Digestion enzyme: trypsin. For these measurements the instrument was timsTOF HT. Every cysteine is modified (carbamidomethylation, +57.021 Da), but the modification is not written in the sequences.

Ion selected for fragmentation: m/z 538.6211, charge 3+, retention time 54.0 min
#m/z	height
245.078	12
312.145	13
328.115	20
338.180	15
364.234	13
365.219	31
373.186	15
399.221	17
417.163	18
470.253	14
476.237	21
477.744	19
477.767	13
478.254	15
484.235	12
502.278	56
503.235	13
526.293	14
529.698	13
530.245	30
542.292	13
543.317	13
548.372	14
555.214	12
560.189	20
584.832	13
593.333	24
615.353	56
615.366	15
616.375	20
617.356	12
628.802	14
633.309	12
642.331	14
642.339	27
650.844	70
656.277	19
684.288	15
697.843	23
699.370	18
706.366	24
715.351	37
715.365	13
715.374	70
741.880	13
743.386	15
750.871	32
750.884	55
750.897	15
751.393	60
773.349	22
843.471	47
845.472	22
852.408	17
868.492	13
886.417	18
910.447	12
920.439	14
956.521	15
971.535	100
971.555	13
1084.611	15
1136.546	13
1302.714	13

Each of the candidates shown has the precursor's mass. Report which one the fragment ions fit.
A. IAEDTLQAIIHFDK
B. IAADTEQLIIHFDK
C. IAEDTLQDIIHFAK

IAEDTLQDIIHFAK (C).

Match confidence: almost certain
Peak labels:
* 365.22 = y3 +FAK
* 502.28 = y4 +H
* 615.37 = y5 +I
* 843.47 = y7 +DI
* 971.54 = y8 +Q
* 1084.61 = y9 +L
* 593.33 = y10++ +T
* 650.84 = y11++ +D
* 715.37 = y12++ +E
* 750.88 = y13++ +A
* 530.25 = b5
* 886.42 = b8 +LQD
* 584.83 = y10-NH3++
* 642.34 = y11-NH3++
* 706.37 = y12-H2O++
* 741.88 = y13-H2O++
* 245.08 = ED internal
* 364.23 = IIH internal
* 417.16 = AEDT internal